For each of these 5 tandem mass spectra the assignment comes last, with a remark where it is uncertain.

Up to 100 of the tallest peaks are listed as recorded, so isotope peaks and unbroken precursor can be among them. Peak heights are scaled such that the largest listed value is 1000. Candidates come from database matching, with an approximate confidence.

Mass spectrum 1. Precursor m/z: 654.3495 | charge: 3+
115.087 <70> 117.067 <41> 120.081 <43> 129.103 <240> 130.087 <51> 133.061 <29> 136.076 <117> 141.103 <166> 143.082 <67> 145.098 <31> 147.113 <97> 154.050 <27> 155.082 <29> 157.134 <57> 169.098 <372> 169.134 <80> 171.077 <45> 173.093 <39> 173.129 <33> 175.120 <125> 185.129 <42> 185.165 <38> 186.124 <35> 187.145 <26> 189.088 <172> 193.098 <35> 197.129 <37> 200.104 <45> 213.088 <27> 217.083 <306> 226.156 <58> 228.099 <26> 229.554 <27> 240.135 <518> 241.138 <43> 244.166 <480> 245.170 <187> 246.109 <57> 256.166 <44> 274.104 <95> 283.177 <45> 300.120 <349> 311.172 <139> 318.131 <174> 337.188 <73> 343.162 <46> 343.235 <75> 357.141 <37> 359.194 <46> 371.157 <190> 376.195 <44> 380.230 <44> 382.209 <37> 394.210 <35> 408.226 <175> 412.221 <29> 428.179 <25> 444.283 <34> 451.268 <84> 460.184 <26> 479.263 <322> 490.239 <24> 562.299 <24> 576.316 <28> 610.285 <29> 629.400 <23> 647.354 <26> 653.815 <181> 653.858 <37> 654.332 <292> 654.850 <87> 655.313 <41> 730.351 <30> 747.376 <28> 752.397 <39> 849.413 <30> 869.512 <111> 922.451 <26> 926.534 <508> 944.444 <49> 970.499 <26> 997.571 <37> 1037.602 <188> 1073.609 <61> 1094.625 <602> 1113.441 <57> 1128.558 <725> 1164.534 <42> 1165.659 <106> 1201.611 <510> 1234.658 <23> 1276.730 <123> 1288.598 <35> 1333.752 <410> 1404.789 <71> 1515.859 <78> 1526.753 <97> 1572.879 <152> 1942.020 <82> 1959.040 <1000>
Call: SETAPAAPAAPAPAEK[Carbamidomethyl]TPVK (confidence 75%); alternatively SETAPAAPAAPAPAEK[Carbamidomethyl]TVPK (confidence 10%); alternatively anything else (confidence 15%)
These differ by one swap of neighbours.
What each peak is for the first candidate: y1 at 147.113, y3 at 343.235, y4 at 444.283, y5 at 629.400, y8 at 926.534, y9 at 997.571, y10 at 1094.625, y11 at 1165.659, y13 at 1333.752, y14 at 1404.789, y16 at 1572.879, b2 at 217.083, b3 at 318.131, y1-18 at 129.103, y1-17 at 130.087, b3-18 at 300.120, b4-18 at 371.157, b7-18 at 610.285, b10-18 at 849.413, a2 at 189.088, int. APA at 240.135, int. APAA at 311.172, int. PAAP at 337.188, int. PAAPA at 408.226, int. PAAPAA at 479.263, int. APA+i at 241.138

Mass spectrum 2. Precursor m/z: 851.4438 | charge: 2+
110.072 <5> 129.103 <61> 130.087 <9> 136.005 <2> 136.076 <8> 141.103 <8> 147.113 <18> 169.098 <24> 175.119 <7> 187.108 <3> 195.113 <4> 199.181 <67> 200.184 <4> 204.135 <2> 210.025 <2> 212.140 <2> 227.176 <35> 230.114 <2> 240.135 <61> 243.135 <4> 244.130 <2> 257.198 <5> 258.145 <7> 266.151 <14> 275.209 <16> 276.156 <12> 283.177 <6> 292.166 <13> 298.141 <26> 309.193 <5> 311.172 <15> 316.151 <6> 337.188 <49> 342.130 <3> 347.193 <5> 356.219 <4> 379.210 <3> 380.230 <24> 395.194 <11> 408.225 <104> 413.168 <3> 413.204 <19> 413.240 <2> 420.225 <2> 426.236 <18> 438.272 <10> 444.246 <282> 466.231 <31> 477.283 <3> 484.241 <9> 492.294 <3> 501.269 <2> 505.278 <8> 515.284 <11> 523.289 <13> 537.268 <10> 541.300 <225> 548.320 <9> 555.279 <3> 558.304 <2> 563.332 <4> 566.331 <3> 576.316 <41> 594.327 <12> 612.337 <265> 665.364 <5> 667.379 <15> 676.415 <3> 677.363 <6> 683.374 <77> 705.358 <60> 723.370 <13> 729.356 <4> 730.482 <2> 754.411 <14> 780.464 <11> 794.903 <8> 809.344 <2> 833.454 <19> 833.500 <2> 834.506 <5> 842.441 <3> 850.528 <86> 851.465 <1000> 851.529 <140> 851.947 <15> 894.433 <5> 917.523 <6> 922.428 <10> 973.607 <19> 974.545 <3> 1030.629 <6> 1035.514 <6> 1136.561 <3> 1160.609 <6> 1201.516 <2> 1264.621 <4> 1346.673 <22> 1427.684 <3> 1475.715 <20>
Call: LLEGEDAH[Carbamidomethyl]LTQYKK (confidence 55%); alternatively LLEGED[Carbamidomethyl]AHLTQYKK (confidence 15%); alternatively anything else (confidence 30%)
Too few site-determining ions to place the modification firmly.
What each peak is for the first candidate: y1 at 147.113, y2 at 275.209, y3 at 438.272, y4 at 566.331, y5 at 667.379, y6 at 780.464, y7 at 974.545, y8^2 at 523.289, y9 at 1160.609, y11 at 1346.673, y12 at 1475.715, y13^2 at 794.903, b2 at 227.176, b3 at 356.219, b4 at 413.240, b8 at 922.428, b9 at 1035.514, b10 at 1136.561, b11 at 1264.621, b12 at 1427.684, y1-18 at 129.103, y1-17 at 130.087, y2-18 at 257.198, y4-18 at 548.320, y12-18^2 at 729.356, a2 at 199.181, a8 at 894.433, prec-18^2 at 842.441, imm. H at 110.072, imm. Y at 136.076, a2+i at 200.184

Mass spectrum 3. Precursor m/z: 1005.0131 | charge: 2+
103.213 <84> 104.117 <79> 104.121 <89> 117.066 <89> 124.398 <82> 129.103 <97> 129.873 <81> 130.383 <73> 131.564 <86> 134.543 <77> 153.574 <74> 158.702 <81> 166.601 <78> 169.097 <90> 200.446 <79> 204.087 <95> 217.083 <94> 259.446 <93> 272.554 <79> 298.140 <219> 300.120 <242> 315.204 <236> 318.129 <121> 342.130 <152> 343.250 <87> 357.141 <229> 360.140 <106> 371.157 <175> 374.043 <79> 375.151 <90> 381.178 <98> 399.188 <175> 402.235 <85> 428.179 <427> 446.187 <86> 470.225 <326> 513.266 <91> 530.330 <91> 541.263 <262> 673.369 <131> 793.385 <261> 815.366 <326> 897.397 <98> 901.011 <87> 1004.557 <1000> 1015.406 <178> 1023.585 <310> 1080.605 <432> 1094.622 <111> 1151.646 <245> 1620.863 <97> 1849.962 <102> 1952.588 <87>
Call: SETAPAE[Carbamidomethyl]TAAPAPVEKSPAK (confidence 30%); alternatively anything else (confidence 70%)
What each peak is: y3 at 315.204, y4 at 402.235, y5 at 530.330, y10 at 1023.585, y11 at 1094.622, y16 at 1620.863, b2 at 217.083, b3 at 318.129, y1-18 at 129.103, b3-18 at 300.120, b4-18 at 371.157, b9-18 at 897.397, int. ETAP at 399.188

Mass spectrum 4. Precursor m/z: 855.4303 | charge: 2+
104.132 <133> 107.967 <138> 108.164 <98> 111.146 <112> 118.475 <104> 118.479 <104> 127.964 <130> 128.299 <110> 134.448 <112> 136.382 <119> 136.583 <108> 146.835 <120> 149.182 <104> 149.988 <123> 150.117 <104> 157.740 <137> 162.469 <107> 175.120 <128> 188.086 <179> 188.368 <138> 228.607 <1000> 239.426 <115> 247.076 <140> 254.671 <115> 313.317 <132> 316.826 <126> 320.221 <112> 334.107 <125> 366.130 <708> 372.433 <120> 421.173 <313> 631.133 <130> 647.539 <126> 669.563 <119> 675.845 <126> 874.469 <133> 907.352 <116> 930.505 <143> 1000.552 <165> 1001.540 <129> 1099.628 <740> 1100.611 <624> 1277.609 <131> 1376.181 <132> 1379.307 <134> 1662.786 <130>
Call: YSDMIVAAIQAEKN[Deamidated]R (confidence 65%); alternatively YSDMIVAAIQ[Deamidated]AEKNR (confidence 15%); alternatively anything else (confidence 20%)
Too few site-determining ions to place the modification firmly.
What each peak is for the first candidate: y1 at 175.120, y8 at 930.505, y9 at 1001.540, y10 at 1100.611, b3 at 366.130, int. SDM at 334.107

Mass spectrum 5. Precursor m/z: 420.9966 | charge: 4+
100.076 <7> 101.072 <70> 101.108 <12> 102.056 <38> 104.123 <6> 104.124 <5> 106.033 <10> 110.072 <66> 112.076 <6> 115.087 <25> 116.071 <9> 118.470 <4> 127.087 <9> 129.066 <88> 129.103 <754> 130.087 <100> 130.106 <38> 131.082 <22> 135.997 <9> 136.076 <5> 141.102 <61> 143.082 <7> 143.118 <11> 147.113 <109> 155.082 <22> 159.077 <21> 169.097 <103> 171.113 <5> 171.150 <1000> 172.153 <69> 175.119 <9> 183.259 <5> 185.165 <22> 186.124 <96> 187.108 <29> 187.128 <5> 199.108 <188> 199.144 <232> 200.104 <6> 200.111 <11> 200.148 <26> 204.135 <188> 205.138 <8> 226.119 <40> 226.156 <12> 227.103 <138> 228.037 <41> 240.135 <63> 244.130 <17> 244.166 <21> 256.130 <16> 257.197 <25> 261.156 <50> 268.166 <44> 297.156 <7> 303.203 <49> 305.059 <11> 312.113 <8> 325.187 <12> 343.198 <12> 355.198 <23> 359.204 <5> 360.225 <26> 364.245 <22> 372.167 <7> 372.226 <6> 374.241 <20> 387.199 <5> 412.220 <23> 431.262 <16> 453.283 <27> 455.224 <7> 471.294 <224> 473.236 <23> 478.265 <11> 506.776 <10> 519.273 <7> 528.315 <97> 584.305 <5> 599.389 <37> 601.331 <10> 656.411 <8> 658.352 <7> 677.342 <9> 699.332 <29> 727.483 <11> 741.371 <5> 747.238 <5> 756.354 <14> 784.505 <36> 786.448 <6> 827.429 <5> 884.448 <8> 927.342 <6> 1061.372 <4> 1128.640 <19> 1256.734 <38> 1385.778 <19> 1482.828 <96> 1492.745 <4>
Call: VVPEKGTAD[Carbamidomethyl]KKPAVGK (confidence 55%); alternatively VVPEK[Carbamidomethyl]GTADKKPAVGK (confidence 10%); alternatively VVPEKGTADK[Carbamidomethyl]KPAVGK (confidence 5%); alternatively anything else (confidence 30%)
Too few site-determining ions to place the modification firmly.
What each peak is for the first candidate: y1 at 147.113, y2 at 204.135, y3 at 303.203, y4 at 374.241, y5 at 471.294, y6 at 599.389, y7 at 727.483, y7^2 at 364.245, y11 at 1128.640, y12 at 1256.734, y13 at 1385.778, y14 at 1482.828, b2 at 199.144, y1-18 at 129.103, y1-17 at 130.087, y2-18 at 186.124, y2-17 at 187.108, b5-18^2 at 268.166, a2 at 171.150, int. GT-28 at 131.082, int. PA-28 at 141.102, int. AV-28 at 143.118, int. GT at 159.077, int. PA at 169.097, int. AV at 171.113, int. PE-28 at 199.108, int. KP at 226.156, int. PE at 227.103, int. KK at 257.197, int. PAVG at 325.187, int. PEK at 355.198, int. PEKG at 412.220, int. TAD[Carbamidomethyl]K at 473.236, int. PEKGTA at 584.305, imm. K at 101.108, imm. E at 102.056, y1-18+i at 130.106, a2+i at 172.153, y2-18+i at 187.128, int. PE-28+i at 200.111, b2+i at 200.148, y2+i at 205.138

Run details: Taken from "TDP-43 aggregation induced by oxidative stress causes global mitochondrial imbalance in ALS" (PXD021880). Species: Mus musculus. The proteins underwent trypsin digestion. For these measurements the instrument was Q Exactive HF. Fragment peaks have been charge-reduced to 1+ wherever their charge could be determined.